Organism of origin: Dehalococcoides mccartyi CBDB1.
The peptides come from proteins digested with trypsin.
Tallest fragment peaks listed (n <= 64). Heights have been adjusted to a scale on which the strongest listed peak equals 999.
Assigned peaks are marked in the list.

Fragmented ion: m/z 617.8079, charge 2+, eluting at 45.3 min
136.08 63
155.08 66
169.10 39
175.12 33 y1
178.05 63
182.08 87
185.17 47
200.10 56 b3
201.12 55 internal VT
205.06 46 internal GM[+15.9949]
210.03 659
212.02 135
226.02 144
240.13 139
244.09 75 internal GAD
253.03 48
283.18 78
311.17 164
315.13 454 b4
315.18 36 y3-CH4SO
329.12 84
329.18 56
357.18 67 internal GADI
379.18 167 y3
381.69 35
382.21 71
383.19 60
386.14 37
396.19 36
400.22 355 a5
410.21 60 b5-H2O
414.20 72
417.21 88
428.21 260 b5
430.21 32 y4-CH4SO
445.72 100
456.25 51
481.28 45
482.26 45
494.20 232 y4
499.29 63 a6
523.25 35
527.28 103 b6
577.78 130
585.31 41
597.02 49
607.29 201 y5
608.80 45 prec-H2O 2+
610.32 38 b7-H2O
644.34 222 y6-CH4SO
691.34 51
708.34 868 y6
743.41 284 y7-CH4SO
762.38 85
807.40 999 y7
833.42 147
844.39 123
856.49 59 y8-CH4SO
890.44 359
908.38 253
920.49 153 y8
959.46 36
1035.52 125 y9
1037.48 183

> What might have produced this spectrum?
AGADIVTIDGM[+15.9949]R
How sure: very high, 99%
Close rivals: none

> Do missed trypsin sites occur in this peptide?
No.

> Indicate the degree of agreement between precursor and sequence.
Calc. m/z 617.8084, error -0.9 ppm.